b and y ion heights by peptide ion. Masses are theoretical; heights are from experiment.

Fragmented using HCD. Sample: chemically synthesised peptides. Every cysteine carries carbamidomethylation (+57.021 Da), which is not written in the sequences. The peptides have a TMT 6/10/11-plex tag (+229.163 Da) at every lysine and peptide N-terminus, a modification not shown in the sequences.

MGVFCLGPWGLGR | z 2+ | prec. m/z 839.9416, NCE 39
(175.1190 410) "y1" / (232.1404 210) "y2" / (361.2107 600) "b1" / (402.2459 230) "y4" / (418.2321 790) "b2"
(517.3006 720) "b3" / (588.3253 60) "y5" / (664.3690 440) "b4" / (685.3780 300) "y6" / (742.3995 520) "y7"
(824.3997 750) "b5" / (855.4835 280) "y8" / (937.4837 460) "b6" / (994.5052 1000) "b7" / (1015.5142 340) "y9"
(1162.5826 550) "y10" / (1261.6510 140) "y11" / (1318.6725 710) "y12" / (1334.6587 90) "b10"

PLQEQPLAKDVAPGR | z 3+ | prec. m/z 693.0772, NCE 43
(175.1190 450) "y1" / (232.1404 40) "y2" / (327.2230 60) "b1" / (329.1932 510) "y3" / (400.2303 270) "y4"
(440.3070 480) "b2" / (486.2954 30) "y7(2+)" / (499.2987 1000) "y5" / (521.8140 20) "y8(2+)" / (568.3656 410) "b3"
(614.3256 110) "y6" / (626.8824 100) "y10(2+)" / (690.9117 10) "y11(2+)" / (697.4082 290) "b4" / (732.4529 20) "b9(2+)"
(789.9664 170) "b10(2+)" / (819.4623 20) "y13(2+)" / (825.4668 260) "b5" / (839.5006 20) "b11(2+)" / (875.0192 10) "b12(2+)"
(876.0043 20) "y14(2+)" / (922.5195 20) "b6" / (971.5836 30) "y7" / (1035.6036 40) "b7" / (1042.6206 60) "y8"
(1106.6407 30) "b8" / (1155.7047 30) "y9" / (1252.7574 110) "y10" / (1380.8160 10) "y11"

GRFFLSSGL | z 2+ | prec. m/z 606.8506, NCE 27
(132.1019 250) "y1" / (189.1234 530) "y2" / (276.1554 350) "y3" / (363.1874 300) "y4" / (369.2184 140) "b4(2+)"
(425.7605 310) "b5(2+)" / (443.2928 120) "b2" / (469.2765 370) "b6(2+)" / (476.2715 110) "y5" / (512.7925 830) "b7(2+)"
(541.3032 1000) "b8(2+)" / (590.3612 70) "b3" / (850.5137 100) "b5" / (937.5457 130) "b6"